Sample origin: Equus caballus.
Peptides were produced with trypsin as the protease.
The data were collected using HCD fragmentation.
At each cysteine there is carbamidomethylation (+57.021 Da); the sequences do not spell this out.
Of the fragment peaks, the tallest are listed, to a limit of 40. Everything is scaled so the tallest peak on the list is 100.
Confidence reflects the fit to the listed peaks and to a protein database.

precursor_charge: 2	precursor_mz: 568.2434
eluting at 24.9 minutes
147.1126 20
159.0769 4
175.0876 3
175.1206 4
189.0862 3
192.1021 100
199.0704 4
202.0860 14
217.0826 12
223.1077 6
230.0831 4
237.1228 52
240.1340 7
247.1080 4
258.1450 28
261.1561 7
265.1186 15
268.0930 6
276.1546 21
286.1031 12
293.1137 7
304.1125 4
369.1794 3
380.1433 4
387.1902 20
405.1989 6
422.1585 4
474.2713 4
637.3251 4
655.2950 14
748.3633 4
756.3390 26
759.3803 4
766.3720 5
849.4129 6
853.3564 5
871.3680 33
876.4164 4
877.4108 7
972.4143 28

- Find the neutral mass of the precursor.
  The expression (m/z − 1.00728) × 2 evaluates to 1134.472 Da.

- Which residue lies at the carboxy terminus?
  K (lysine).

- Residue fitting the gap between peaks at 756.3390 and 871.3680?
  The observed gap, 115.0290, agrees with the residue mass of aspartate (D), 115.0269.

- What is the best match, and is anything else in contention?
  YTDTSYEEK (99%)

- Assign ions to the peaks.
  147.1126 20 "y1"
159.0769 4 "n/a"
175.0876 3 "n/a"
175.1206 4 "n/a"
189.0862 3 "int. TS"
192.1021 100 "n/a"
199.0704 4 "int. TD-H2O"
202.0860 14 "n/a"
217.0826 12 "int. TD"
223.1077 6 "n/a"
230.0831 4 "n/a"
237.1228 52 "a2"
240.1340 7 "n/a"
247.1080 4 "b2-H2O"
258.1450 28 "y2-H2O"
261.1561 7 "n/a"
265.1186 15 "b2"
268.0930 6 "n/a"
276.1546 21 "y2"
286.1031 12 "int. DTS-H2O"
293.1137 7 "int. YE"
304.1125 4 "int. DTS"
369.1794 3 "n/a"
380.1433 4 "b3"
387.1902 20 "y3-H2O"
405.1989 6 "y3"
422.1585 4 "int. YEE"
474.2713 4 "n/a"
637.3251 4 "n/a"
655.2950 14 "y5"
748.3633 4 "n/a"
756.3390 26 "y6"
759.3803 4 "n/a"
766.3720 5 "n/a"
849.4129 6 "n/a"
853.3564 5 "y7-H2O"
871.3680 33 "y7"
876.4164 4 "n/a"
877.4108 7 "n/a"
972.4143 28 "y8"